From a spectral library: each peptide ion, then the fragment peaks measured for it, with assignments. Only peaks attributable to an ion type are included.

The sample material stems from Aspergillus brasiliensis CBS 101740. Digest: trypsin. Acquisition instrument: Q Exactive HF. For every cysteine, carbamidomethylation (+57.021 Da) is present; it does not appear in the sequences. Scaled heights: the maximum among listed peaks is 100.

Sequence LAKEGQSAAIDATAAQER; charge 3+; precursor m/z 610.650
145.096 | 8 [AT-CO internal]
157.133 | 20 [a2]
173.091 | 9 [AT internal]
175.118 | 18 [y1]
185.128 | 13 [b2]
229.117 | 12 [ID internal]
300.154 | 9 [AID internal]
304.159 | 9 [y2]
384.203 | 14 [b8-H2O(2+)]
393.210 | 14 [b8(2+)]
415.189 | 8 [y3-NH3]
428.730 | 8 [b9(2+)]
432.221 | 12 [y3]
503.258 | 60 [y4]
574.292 | 65 [y5]
658.312 | 8 [y6-NH3]
675.338 | 61 [y6]
728.368 | 13 [y7-H2O]
746.375 | 60 [y7]
785.407 | 11 [b8]
843.385 | 18 [y8-H2O]
856.454 | 39 [b9]
861.406 | 100 [y8]
974.483 | 20 [y9]
1045.519 | 12 [y10]
Match probability: 99%